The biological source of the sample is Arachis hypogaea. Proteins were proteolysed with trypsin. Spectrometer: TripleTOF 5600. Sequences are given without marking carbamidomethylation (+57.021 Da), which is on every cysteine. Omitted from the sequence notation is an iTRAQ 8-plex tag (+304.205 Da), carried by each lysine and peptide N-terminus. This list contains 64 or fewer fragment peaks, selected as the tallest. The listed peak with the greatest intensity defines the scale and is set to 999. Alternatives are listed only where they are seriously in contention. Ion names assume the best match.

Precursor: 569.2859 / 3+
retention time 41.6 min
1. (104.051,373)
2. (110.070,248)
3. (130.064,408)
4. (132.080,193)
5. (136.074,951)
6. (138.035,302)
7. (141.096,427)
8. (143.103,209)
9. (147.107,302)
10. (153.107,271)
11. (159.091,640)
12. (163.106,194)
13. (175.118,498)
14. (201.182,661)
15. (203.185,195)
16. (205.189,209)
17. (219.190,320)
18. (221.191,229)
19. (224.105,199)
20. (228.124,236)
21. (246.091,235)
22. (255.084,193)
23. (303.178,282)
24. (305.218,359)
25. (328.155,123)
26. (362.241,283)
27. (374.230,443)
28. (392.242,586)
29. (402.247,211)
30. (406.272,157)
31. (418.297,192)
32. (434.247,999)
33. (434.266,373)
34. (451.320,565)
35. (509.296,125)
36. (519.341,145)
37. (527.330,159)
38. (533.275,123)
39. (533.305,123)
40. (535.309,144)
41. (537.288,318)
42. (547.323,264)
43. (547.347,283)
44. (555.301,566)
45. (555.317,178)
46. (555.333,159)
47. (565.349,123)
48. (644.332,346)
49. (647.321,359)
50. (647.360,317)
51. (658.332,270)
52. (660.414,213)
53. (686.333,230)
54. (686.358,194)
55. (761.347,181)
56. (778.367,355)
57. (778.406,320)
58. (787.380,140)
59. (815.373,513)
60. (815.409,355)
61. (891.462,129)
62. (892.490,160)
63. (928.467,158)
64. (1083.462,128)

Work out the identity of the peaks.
{"y1 +R": 175.12, "y2 +Q": 303.18, "y3 +V": 402.25, "y4 +M": 533.28, "y5 +N": 647.32, "y6 +M": 778.37, "y7 +I": 891.46, "b1 +S": 392.24, "b2 +Y": 555.30, "b3 +M": 686.36, "b4 +E": 815.37, "b5 +I": 928.47, "y6-NH3": 761.35, "b2-H2O": 537.29, "M immonium": 104.05, "Y immonium": 136.07}

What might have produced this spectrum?
SYMEIMNMVQR
Probability: 0.99

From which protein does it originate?
Peroxisomal membrane protein PEX14 (Ahy_A01g001958, A0A445EPS2), residues 493 to 503; the same sequence is also encoded elsewhere (other genes: 1).

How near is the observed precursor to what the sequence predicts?
A theoretical m/z of 569.2841 puts the error at +3.2 ppm.